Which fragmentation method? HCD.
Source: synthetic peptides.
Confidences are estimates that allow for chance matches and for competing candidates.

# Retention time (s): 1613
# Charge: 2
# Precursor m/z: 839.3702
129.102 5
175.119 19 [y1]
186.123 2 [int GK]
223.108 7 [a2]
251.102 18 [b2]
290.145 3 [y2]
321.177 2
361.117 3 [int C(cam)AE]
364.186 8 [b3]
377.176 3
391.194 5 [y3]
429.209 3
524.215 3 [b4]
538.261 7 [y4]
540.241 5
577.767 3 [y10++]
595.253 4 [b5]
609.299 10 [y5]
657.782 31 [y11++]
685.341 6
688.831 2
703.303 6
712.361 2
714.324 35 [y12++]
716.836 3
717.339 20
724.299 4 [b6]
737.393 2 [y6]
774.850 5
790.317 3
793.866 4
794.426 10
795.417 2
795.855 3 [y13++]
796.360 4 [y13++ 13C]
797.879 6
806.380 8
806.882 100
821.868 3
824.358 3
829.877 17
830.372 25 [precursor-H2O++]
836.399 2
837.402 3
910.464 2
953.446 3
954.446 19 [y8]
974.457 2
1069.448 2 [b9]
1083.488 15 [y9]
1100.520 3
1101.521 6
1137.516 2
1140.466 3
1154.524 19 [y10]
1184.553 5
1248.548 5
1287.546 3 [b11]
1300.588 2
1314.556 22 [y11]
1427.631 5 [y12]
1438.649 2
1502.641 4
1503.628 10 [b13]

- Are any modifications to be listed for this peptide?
  Yes. Mods: carbamidomethylation on C4 and carbamidomethylation on C7.

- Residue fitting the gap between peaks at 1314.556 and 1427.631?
  Taking the difference yields 113.075, in agreement with leucine or isoleucine (L/I), residue mass 113.084.

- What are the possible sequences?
  SYIC(cam)AEC(cam)GKAFTDR [near certain, 99%]

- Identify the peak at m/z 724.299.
  Ion: b6. m/z: 724.299. Corresponds to the first 6 residues (SYICAE), charge 1+.

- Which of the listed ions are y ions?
  y1, y2, y3, y4, y5, y6, y8, y9, y10, y11, y12 and y13.

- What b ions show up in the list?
  b2, b3, b4, b5, b6, b9, b11 and b13.

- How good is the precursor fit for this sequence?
  The mass error is -1.7 ppm, as the calculated m/z is 839.3716.